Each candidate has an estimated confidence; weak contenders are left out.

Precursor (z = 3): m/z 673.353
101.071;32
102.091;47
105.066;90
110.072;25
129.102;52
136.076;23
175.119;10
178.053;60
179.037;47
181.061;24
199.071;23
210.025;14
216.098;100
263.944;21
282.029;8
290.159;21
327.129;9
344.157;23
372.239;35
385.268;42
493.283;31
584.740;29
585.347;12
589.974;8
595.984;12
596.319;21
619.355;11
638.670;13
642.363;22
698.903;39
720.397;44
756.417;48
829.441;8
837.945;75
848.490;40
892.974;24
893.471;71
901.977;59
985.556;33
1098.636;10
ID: SQQYDLNALHKTTKSQR
Confidence in the match: 0.99
Mods: none; Formula: C85H140N28O29; Bond coverage: 12 of 16; From protein: Semenogelin-1 (SEMG1, P04279); Residues: 82-98; Protein's organism: Homo sapiens; Residues whose order the peaks leave open: S1-Q2, T13-Q16
Peak identities:
| m/z | ion |
|---|---|
| 101.071 | imm. Q |
| 110.072 | imm. H |
| 136.076 | imm. Y |
| 175.119 | y(1) |
| 199.071 | b(2)-NH3 |
| 216.098 | b(2) |
| 327.129 | b(3)-NH3 |
| 344.157 | b(3) |
| 493.283 | y(8)^2+ |
| 585.347 | y(10)^2+ |
| 619.355 | y(5) |
| 642.363 | y(11)^2+ |
| 698.903 | y(12)^2+ |
| 720.397 | y(6) |
| 756.417 | y(13)^2+ |
| 829.441 | y(14)-NH3^2+ |
| 837.945 | y(14)^2+ |
| 848.490 | y(7) |
| 892.974 | y(15)-H2O^2+ |
| 893.471 | y(15)-NH3^2+ |
| 901.977 | y(15)^2+ |
| 985.556 | y(8) |
| 1098.636 | y(9) |

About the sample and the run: Sample source (organism): Homo sapiens. Sample details: material: ejaculated spermatozoa. Cleaved with trypsin. MS2 fragmentation method: HCD.